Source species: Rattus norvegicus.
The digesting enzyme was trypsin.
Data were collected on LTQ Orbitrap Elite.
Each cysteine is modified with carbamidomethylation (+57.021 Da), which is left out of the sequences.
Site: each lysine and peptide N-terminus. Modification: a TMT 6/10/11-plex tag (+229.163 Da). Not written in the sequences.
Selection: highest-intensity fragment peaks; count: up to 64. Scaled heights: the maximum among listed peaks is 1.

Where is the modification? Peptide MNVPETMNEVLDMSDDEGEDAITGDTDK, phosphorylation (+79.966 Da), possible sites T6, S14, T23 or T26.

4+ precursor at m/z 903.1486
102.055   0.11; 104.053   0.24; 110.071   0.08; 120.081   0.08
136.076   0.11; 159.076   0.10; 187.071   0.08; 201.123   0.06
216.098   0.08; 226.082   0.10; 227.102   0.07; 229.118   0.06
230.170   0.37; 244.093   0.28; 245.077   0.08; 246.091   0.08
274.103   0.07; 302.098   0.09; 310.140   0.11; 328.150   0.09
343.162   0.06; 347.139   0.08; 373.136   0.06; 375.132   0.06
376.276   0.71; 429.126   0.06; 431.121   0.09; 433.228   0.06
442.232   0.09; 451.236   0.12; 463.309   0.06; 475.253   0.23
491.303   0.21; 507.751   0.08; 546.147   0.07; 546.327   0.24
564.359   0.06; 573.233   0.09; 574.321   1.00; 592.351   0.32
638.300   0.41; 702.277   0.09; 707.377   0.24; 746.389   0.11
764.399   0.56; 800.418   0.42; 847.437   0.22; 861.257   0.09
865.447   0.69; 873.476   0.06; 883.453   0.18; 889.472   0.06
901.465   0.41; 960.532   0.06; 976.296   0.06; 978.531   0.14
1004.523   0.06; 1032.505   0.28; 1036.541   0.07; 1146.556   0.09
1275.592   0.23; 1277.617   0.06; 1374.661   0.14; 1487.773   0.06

The modification sits at S14, so the peptide is MNVPETMNEVLDMS[+79.9663]DDEGEDAITGDTDK. S14, not T6, is consistent with b(6) at 901.465, b(7) at 1032.505 and b(9) at 1275.592. A fit to y(6)(2+) at 433.228, y(6) at 865.447 and y(7) at 978.531 is obtained with S14 and not with T23. y(3) at 592.351, y(5) at 764.399 and y(6) at 865.447: consistent with S14, not with T26.

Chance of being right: 0.99
Labelled peaks:
mz,ion
102.055,Imm-E
104.053,Imm-M
159.076,int TG
187.071,int EG
201.123,int EV-CO
216.098,int NE-CO
226.082,int NE-H2O
227.102,int PE
229.118,int EV
230.170,cleaved tag
244.093,int NE
245.077,int DE
246.091,int MN
274.103,int TGD
302.098,int DEG
310.140,int PET-H2O
328.150,int PET
343.162,int NEV
347.139,int TMN
373.136,int GEDA
375.132,int MNE
376.276,y(1)
433.228,y(6)(2+)
475.253,b(2)
491.303,y(2)
546.327,a(3)
573.233,int PETMN
574.321,b(3)
592.351,y(3)
702.277,int PETMNE
707.377,y(4)
746.389,y(5)-H2O
764.399,y(5)
800.418,b(5)
847.437,y(6)-H2O
865.447,y(6)
873.476,a(6)
883.453,b(6)-H2O
901.465,b(6)
978.531,y(7)
1032.505,b(7)
1146.556,b(8)
1275.592,b(9)
1374.661,b(10)